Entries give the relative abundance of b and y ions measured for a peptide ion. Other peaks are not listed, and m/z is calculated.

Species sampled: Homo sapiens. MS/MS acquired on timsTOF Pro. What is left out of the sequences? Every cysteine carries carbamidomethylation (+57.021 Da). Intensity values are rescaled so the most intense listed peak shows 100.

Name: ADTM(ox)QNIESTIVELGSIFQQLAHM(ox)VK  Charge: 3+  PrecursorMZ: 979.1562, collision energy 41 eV
288.119 = 49 = b3
393.217 = 31 = y3
435.154 = 39 = b4
530.276 = 40 = y4
563.213 = 73 = b5
601.313 = 28 = y5
659.353 = 11 = y11^2
677.256 = 14 = b6
687.864 = 67 = y12^2
714.397 = 29 = y6
744.406 = 100 = y13^2
790.340 = 29 = b7
808.927 = 57 = y14^2
842.455 = 58 = y7
858.461 = 33 = y15^2
915.003 = 68 = y16^2
919.383 = 45 = b8
970.514 = 6 = y8
1009.043 = 46 = y18^2
1073.564 = 29 = y19^2
1117.582 = 42 = y9
1130.106 = 46 = y20^2
1187.128 = 60 = y21^2
1251.157 = 66 = y22^2
1272.126 = 16 = b23^2
1324.675 = 35 = y23^2

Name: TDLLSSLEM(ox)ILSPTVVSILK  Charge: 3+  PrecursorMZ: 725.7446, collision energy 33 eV
217.082 = 56 = b2
330.166 = 62 = b3
428.779 = 100 = y8^2
460.313 = 54 = y4
530.282 = 41 = b5
559.381 = 51 = y5
759.497 = 47 = y7
823.476 = 52 = y15^2
856.550 = 59 = y8
859.441 = 34 = b8
943.582 = 88 = y9
1006.476 = 37 = b9
1056.666 = 34 = y10
1445.828 = 27 = y13

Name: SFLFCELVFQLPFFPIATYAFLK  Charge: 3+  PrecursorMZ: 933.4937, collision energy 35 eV
235.108 = 21 = b2
260.197 = 24 = y2
348.192 = 65 = b3
478.302 = 59 = y4
495.260 = 24 = b4
512.297 = 41 = y9^2
585.832 = 54 = y10^2
641.366 = 35 = y5
655.291 = 19 = b5
707.892 = 70 = y12^2
764.434 = 36 = y13^2
784.333 = 32 = b6
813.451 = 4 = y7
828.463 = 26 = y14^2
897.417 = 45 = b7
901.998 = 45 = y15^2
926.535 = 14 = y8
951.532 = 43 = y16^2
996.486 = 23 = b8
1023.587 = 100 = y9
1143.554 = 32 = b9
1170.656 = 27 = y10
1271.613 = 19 = b10
1317.724 = 9 = y11
1384.697 = 23 = b11
1414.777 = 10 = y12

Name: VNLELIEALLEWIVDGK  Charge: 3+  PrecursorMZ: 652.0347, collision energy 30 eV
214.119 = 93 = b2
319.161 = 100 = y3
327.203 = 56 = b3
359.200 = 83 = y6^2
418.230 = 71 = y4
456.245 = 82 = b4
480.263 = 87 = y8^2
531.314 = 43 = y5
536.805 = 75 = y9^2
569.329 = 48 = b5
682.413 = 79 = b6
717.393 = 50 = y6
811.456 = 47 = b7
846.436 = 67 = y7
882.493 = 24 = b8
959.520 = 75 = y8
995.577 = 38 = b9
1072.604 = 68 = y9
1108.661 = 23 = b10
1143.641 = 53 = y10
1237.704 = 7 = b11
1272.683 = 76 = y11

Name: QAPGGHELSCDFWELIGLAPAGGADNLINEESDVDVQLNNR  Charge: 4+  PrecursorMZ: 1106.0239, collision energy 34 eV
372.212 = 83 = y6^2
516.289 = 90 = y4
644.347 = 100 = y5
743.314 = 43 = b13^2
743.416 = 45 = y6
766.353 = 82 = y13^2
864.378 = 40 = b15^2
920.920 = 66 = b16^2
1005.973 = 60 = b18^2
1041.491 = 68 = b19^2
1170.557 = 15 = y22^2

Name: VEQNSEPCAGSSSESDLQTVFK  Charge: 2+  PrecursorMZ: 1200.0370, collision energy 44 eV
558.252 = 74 = b5
622.356 = 100 = y5
687.294 = 40 = b6
784.347 = 8 = b7
937.499 = 51 = y8
1015.415 = 43 = b9
1066.542 = 63 = y9

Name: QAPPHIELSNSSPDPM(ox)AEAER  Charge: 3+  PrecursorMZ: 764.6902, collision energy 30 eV
200.103 = 79 = b2
304.162 = 74 = y2
375.199 = 100 = y3
410.187 = 92 = y7^2
467.700 = 57 = y8^2
487.259 = 47 = b9^2
516.227 = 50 = y9^2
544.280 = 58 = b10^2
575.278 = 71 = y5
587.796 = 53 = b11^2
631.312 = 58 = b12^2
703.796 = 16 = y13^2
773.394 = 12 = b7
819.367 = 53 = y7
973.510 = 46 = b9
1031.446 = 44 = y9
1046.984 = 57 = y19^2
1261.617 = 55 = b12

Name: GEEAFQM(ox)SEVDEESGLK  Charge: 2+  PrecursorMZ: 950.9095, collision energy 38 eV
533.293 = 73 = y5
662.278 = 100 = b6
876.431 = 73 = y8
1005.474 = 65 = y9
1092.505 = 70 = y10

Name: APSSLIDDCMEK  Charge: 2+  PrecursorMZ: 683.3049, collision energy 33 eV
276.155 = 100 = y2
407.196 = 66 = y3
456.245 = 64 = b5
797.280 = 71 = y6
910.365 = 93 = y7